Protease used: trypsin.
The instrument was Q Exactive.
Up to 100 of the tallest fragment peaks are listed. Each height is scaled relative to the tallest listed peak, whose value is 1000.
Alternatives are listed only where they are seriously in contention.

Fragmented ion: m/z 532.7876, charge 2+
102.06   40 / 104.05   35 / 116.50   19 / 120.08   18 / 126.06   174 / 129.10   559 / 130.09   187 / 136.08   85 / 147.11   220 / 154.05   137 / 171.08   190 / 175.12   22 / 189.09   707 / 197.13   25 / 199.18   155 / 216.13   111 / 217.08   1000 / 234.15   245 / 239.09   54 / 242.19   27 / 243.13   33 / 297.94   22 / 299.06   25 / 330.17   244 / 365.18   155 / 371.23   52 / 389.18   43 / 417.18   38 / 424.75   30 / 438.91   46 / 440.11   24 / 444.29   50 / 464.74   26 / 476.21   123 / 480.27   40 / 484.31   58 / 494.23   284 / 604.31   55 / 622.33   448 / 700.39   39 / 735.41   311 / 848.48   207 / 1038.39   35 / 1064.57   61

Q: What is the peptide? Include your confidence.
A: SELIKEMSK [99%]

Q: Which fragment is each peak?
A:
* 102.06 = imm. E
* 104.05 = imm. M
* 129.10 = y(1)-H2O
* 130.09 = y(1)-NH3
* 147.11 = y(1)
* 189.09 = a(2)
* 216.13 = y(2)-H2O
* 217.08 = b(2)
* 234.15 = y(2)
* 242.19 = internal IK
* 243.13 = internal EL
* 330.17 = b(3)
* 365.18 = y(3)
* 371.23 = internal IKE
* 424.75 = y(7)(2+)
* 476.21 = y(4)-H2O
* 480.27 = y(8)-H2O(2+)
* 484.31 = internal ELIK
* 494.23 = y(4)
* 604.31 = y(5)-H2O
* 622.33 = y(5)
* 700.39 = b(6)
* 735.41 = y(6)
* 848.48 = y(7)
* 1064.57 = precursor

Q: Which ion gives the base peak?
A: The ion b(2) gives the peak at m/z 217.08; it corresponds to the first 2 residues (SE), charge 1+.

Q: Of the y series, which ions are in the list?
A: y1, y2, y3, y4, y5, y6 and y7.

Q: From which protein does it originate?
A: Phospho-sugar mutase (pgcA, A0A0B7H150, Treponema phagedenis), residues 226 to 234.

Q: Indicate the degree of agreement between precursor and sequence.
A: Error +2.2 ppm vs. calculated m/z 532.7864.